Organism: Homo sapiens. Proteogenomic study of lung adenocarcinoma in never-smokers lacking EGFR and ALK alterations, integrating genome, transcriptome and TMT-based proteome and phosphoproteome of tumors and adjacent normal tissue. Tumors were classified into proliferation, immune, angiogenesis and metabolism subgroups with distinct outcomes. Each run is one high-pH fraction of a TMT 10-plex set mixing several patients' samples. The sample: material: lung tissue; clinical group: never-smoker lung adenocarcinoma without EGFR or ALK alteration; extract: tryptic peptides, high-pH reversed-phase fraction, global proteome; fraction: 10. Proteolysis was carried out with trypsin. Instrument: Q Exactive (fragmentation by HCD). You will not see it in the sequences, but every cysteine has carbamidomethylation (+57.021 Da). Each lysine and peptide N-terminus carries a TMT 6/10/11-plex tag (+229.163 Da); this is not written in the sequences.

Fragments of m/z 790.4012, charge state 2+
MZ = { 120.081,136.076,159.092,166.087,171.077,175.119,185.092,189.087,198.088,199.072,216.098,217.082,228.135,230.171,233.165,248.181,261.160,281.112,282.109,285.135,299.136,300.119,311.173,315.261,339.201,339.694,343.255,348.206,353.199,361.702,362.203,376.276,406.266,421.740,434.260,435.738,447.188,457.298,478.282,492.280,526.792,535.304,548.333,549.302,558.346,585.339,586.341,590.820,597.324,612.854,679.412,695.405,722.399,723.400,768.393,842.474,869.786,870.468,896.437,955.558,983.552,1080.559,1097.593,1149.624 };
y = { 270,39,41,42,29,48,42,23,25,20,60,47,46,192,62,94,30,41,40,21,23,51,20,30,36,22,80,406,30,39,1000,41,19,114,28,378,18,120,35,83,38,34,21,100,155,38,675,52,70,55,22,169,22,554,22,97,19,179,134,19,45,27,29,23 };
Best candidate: LNEHFLNTTDF
Conf.: 0.99
Mods: only the fixed ones
Molecular formula: C69[13C]4H107N16[15N]O22
Theoretical neutral mass: 1578.7881 Da
Precursor mass error: -0.2 ppm
Bond coverage: 9 of 10
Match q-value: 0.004
From protein: Isocitrate dehydrogenase [NADP], mitochondrial (IDH2, P48735)
Location: 427-437
Taxon: Homo sapiens
Neutral mass: 1578.788 Da
Order not shown by the fragments: none
Ions assigned:
ion	m/z
b3	586.341
b4	723.400
b5++	435.738
F immonium	120.081
whole tag	230.171
b5	870.468
a4	695.405
a3	558.346
b2	457.298
b7++	549.302
a5	842.474
b6++	492.280
b1	343.255
int FL-CO	233.165
int NT	216.098
b8-H2O++	590.820
int TD	217.082
int LN	228.135
b6	983.552
y1	166.087
y2	281.112
int FL	261.160
a1	315.261
b7	1097.593
b7-NH3	1080.559
int NT-H2O	198.088
int TD-CO	189.087
int HF	285.135
int TD-H2O	199.072
a6	955.558